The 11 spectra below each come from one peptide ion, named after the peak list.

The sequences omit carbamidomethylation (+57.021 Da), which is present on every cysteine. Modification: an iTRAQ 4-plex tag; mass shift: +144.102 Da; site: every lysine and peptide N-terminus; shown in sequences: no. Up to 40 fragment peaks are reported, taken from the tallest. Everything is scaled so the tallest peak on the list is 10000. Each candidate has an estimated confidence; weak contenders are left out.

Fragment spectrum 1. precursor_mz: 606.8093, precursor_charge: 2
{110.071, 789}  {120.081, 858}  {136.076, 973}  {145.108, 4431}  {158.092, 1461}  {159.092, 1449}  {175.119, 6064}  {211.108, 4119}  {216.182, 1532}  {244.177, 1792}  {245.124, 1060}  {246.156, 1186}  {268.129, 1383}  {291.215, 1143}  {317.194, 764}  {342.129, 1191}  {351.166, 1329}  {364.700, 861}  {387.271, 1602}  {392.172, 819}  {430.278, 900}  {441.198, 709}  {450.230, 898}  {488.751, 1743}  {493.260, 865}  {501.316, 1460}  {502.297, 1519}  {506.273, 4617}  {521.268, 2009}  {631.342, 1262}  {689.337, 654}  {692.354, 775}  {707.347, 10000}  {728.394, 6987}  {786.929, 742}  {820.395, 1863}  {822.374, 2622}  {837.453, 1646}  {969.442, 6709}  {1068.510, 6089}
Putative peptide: VFDWASTSR
Confidence: 99%
Backbone bonds with an ion: 6 of 8
Neutral mass: 1211.604 Da
Order taken from the database: S6-S8
Fragment assignments: 120.081: Imm-F; 145.108: cleaved tag; 158.092: y1-NH3; 159.092: Imm-W; 175.119: y1; 216.182: a1; 244.177: b1; 245.124: y2-NH3; 450.230: y4; 506.273: b3; 521.268: y5; 689.337: y6-H2O; 692.354: b4; 707.347: y6; 822.374: y7; 969.442: y8

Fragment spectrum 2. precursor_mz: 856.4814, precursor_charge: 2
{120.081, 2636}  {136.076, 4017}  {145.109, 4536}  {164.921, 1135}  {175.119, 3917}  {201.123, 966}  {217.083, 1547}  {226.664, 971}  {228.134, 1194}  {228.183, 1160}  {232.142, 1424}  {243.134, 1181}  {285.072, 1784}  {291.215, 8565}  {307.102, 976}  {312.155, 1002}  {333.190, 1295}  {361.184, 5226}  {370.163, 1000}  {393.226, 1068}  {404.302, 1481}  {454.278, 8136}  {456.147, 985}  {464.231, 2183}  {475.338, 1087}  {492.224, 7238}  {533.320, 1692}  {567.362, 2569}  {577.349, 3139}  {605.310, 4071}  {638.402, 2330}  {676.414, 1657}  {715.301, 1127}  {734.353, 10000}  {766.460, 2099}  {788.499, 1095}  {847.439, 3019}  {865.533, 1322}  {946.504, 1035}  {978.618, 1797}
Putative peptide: SEMLEIVQAIYK
Confidence: 99%
Backbone bonds with an ion: 11 of 11
Neutral mass: 1710.948 Da
Order taken from the database: none
Fragment assignments: 136.076: Imm-Y; 145.109: cleaved tag; 228.134: int VQ; 232.142: b1; 243.134: int LE; 291.215: y1; 333.190: a2; 361.184: b2; 454.278: y2; 464.231: a3; 492.224: b3; 567.362: y3; 605.310: b4; 638.402: y4; 734.353: b5; 766.460: y5; 847.439: b6; 865.533: y6; 946.504: b7; 978.618: y7

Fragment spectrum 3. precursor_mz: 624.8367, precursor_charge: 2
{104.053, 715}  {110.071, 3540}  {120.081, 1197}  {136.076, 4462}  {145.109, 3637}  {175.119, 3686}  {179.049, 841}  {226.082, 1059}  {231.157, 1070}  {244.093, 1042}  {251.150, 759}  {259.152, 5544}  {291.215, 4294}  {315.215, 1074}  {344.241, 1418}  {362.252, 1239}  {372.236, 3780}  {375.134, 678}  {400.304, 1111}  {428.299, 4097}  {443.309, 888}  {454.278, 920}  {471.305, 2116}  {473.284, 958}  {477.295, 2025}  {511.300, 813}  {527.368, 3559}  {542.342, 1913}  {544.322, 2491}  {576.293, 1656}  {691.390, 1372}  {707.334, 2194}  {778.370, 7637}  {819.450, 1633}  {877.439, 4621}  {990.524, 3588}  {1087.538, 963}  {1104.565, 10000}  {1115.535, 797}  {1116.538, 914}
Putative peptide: NLVAMGCLAR
Confidence: 99%
Backbone bonds with an ion: 6 of 9
Neutral mass: 1247.659 Da
Order taken from the database: G6-A9
Fragment assignments: 104.053: Imm-M; 145.109: cleaved tag; 175.119: y1; 231.157: a1; 259.152: b1; 344.241: a2; 372.236: b2; 443.309: a3; 454.278: b3-NH3; 471.305: b3; 542.342: b4; 576.293: y5; 707.334: y6; 778.370: y7; 877.439: y8; 990.524: y9

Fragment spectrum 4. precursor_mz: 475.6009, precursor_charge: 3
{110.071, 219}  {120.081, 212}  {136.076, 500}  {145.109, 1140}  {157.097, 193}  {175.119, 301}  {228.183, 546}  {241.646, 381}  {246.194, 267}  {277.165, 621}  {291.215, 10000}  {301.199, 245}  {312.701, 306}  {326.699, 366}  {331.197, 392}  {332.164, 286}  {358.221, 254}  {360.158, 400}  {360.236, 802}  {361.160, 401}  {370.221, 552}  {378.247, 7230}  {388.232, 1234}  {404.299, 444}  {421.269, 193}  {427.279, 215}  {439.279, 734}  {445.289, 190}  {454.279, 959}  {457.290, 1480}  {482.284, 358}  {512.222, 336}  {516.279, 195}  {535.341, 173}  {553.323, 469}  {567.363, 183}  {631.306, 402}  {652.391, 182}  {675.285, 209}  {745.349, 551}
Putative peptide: ELEDNLLYK
Confidence: 99%
Backbone bonds with an ion: 6 of 8
Neutral mass: 1423.781 Da
Order taken from the database: E1-E3
Fragment assignments: 136.076: Imm-Y; 145.109: cleaved tag; 291.215: y1; 454.279: y2; 516.279: b3; 567.363: y3; 631.306: b4; 745.349: b5

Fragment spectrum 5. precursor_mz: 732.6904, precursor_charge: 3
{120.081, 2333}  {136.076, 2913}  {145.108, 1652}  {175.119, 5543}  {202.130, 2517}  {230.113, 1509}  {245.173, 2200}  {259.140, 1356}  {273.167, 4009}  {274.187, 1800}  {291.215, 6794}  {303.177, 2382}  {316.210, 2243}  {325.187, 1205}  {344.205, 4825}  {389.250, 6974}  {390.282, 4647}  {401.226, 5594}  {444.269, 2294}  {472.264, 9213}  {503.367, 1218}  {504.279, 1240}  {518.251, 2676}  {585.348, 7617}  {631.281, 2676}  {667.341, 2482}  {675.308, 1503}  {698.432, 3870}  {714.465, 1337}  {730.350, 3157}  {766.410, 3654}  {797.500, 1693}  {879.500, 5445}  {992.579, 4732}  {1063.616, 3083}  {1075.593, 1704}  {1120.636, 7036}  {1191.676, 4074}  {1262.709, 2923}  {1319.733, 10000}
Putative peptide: ENENVINEYSSILEDQR
Confidence: 90%
Backbone bonds with an ion: 4 of 16
Neutral mass: 2195.049 Da
Order taken from the database: E1-N4, I6-D15
Fragment assignments: 136.076: Imm-Y; 145.108: cleaved tag; 175.119: y1; 303.177: y2; 631.281: b4; 730.350: b5

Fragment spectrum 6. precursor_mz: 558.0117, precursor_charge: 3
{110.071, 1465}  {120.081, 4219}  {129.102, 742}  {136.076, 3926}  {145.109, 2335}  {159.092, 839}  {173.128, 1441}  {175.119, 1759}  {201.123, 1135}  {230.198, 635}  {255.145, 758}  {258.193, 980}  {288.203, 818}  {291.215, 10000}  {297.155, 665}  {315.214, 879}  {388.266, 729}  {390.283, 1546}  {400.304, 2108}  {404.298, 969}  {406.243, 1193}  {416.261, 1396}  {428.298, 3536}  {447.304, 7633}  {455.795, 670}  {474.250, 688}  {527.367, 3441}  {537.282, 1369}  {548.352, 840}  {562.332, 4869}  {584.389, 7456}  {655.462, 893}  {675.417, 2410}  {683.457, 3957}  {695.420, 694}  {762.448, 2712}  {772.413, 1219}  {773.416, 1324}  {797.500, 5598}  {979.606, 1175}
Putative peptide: LGLVGVNLSLDGVK
Confidence: 99%
Backbone bonds with an ion: 13 of 13
Neutral mass: 1671.013 Da
Order taken from the database: none
Fragment assignments: 145.109: cleaved tag; 173.128: int LS-CO; 201.123: int LS; 230.198: a1; 258.193: b1; 291.215: y1; 315.214: b2; 390.283: y2; 400.304: a3; 428.298: b3; 447.304: y3; 527.367: b4; 562.332: y4; 584.389: b5; 655.462: a6; 675.417: y5; 683.457: b6; 762.448: y6; 797.500: b7; 979.606: b9-H2O

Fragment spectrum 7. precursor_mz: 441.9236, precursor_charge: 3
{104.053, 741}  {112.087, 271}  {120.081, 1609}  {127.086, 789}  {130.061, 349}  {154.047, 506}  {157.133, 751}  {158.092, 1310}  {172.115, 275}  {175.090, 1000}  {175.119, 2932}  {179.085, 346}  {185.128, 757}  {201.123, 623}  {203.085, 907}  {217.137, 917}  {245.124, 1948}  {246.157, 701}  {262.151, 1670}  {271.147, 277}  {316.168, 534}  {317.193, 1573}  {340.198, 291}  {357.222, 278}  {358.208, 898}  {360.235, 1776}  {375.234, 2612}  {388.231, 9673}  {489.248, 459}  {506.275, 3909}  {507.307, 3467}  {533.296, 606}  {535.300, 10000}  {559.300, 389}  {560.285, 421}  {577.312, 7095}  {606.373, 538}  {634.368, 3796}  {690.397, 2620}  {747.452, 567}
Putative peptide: TAAFVLAMLSR
Confidence: 99%
Backbone bonds with an ion: 10 of 10
Neutral mass: 1322.749 Da
Order taken from the database: none
Fragment assignments: 104.053: Imm-M; 112.087: Imm-R-NH3; 120.081: Imm-F; 157.133: int LA-CO; 158.092: y1-NH3; 175.090: int AM-CO; 175.119: y1; 185.128: int LA; 201.123: int LS; 203.085: int AM; 245.124: y2-NH3; 246.157: b1; 262.151: y2; 316.168: int LAM; 317.193: b2; 357.222: y3-H2O; 358.208: y3-NH3; 360.235: a3; 375.234: y3; 388.231: b3; 489.248: y4-NH3; 506.275: y4; 507.307: a4; 535.300: b4; 559.300: y5-H2O; 560.285: y5-NH3; 577.312: y5; 606.373: a5; 634.368: b5; 690.397: y6; 747.452: b6

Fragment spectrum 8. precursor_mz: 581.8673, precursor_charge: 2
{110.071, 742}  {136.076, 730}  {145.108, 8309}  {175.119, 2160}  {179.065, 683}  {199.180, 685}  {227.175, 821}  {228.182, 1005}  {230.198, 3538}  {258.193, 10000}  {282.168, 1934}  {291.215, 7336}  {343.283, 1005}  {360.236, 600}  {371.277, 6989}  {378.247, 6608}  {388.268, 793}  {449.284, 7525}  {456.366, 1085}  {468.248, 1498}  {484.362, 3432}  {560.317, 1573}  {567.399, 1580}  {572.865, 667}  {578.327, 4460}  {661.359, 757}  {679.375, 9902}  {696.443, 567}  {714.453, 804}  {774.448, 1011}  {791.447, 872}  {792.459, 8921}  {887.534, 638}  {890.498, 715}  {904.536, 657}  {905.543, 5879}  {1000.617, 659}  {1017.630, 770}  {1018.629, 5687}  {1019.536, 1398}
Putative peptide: LILTEASK
Confidence: 99%
Backbone bonds with an ion: 7 of 7
Neutral mass: 1161.720 Da
Order taken from the database: none
Fragment assignments: 145.108: cleaved tag; 199.180: int IL-CO; 227.175: int IL; 230.198: a1; 258.193: b1; 291.215: y1; 343.283: a2; 360.236: y2-H2O; 371.277: b2; 378.247: y2; 449.284: y3; 456.366: a3; 484.362: b3; 560.317: y4-H2O; 567.399: b4-H2O; 572.865: precursor-H2O++; 578.327: y4; 661.359: y5-H2O; 679.375: y5; 696.443: b5-H2O; 714.453: b5; 774.448: y6-H2O; 792.459: y6; 887.534: y7-H2O; 905.543: y7

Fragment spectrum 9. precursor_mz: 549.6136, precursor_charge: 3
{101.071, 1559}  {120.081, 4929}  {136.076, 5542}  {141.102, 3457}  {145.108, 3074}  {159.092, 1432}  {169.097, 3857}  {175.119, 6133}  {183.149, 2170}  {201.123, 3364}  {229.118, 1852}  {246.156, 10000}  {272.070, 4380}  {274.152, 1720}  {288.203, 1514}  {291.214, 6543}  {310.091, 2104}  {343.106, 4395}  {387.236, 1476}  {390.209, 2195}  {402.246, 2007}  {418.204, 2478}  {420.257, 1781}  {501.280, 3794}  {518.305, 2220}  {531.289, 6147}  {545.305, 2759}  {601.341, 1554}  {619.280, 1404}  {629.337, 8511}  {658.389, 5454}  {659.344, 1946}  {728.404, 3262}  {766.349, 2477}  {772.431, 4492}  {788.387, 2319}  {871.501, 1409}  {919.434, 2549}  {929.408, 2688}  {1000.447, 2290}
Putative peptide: ELNQVMEQLGDAR
Confidence: 99%
Backbone bonds with an ion: 11 of 12
Neutral mass: 1645.819 Da
Order taken from the database: G10-D11
Fragment assignments: 101.071: Imm-Q; 145.108: cleaved tag; 175.119: y1; 246.156: y2; 274.152: b1; 387.236: b2; 418.204: y4; 501.280: b3; 531.289: y5; 601.341: a4; 629.337: b4; 659.344: y6; 728.404: b5; 788.387: y7; 919.434: y8

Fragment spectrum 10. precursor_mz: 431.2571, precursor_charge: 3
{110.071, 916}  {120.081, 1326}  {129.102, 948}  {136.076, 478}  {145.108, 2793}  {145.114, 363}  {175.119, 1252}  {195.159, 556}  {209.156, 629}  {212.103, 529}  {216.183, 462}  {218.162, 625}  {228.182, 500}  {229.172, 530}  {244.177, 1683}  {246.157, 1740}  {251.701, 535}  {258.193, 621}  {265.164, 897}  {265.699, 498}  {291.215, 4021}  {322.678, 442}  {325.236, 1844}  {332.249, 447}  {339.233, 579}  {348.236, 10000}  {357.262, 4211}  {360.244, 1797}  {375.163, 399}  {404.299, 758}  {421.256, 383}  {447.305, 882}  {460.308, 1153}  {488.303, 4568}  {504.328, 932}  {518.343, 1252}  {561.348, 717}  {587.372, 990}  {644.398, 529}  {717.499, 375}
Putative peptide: VIMVGSGGVGK
Confidence: 99%
Backbone bonds with an ion: 10 of 10
Neutral mass: 1290.749 Da
Order taken from the database: none
Fragment assignments: 145.108: cleaved tag; 216.183: a1; 244.177: b1; 291.215: y1; 348.236: y2; 357.262: b2; 447.305: y3; 460.308: a3; 488.303: b3; 504.328: y4; 561.348: y5; 587.372: b4; 644.398: b5

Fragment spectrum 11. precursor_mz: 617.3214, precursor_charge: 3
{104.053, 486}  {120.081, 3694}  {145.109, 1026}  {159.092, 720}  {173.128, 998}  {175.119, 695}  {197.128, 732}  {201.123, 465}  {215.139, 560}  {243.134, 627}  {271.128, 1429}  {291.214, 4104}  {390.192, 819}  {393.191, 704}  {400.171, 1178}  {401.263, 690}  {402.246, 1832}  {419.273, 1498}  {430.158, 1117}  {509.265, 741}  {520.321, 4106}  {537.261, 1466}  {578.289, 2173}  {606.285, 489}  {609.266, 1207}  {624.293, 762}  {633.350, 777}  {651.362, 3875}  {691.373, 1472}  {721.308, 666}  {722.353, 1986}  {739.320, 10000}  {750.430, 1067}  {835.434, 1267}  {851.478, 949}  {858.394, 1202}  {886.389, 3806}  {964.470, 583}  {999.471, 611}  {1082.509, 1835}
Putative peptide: MNFSDFLTVMTQK
Confidence: 99%
Backbone bonds with an ion: 11 of 12
Neutral mass: 1848.942 Da
Order taken from the database: M1-N2
Fragment assignments: 104.053: Imm-M; 120.081: Imm-F; 145.109: cleaved tag; 173.128: int TV-CO; 197.128: int LT-H2O; 201.123: int TV; 215.139: int LT; 291.214: y1; 390.192: b2; 401.263: y2-H2O; 402.246: y2-NH3; 419.273: y2; 509.265: a3; 520.321: y3; 537.261: b3; 606.285: b4-H2O; 624.293: b4; 633.350: y4-H2O; 651.362: y4; 721.308: b5-H2O; 739.320: b5; 750.430: y5; 851.478: y6; 858.394: a6; 886.389: b6; 999.471: b7; 1082.509: b8-H2O

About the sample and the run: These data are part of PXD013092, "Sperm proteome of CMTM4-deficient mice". Organism(s): Mus musculus. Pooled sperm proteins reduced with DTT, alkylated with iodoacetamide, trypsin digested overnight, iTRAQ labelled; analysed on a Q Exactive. Conditions of this sample: material: sperm; itraq mix: Cmtm4 knockout and wild type. Proteolytic enzyme: trypsin. Spectra were acquired on Q Exactive.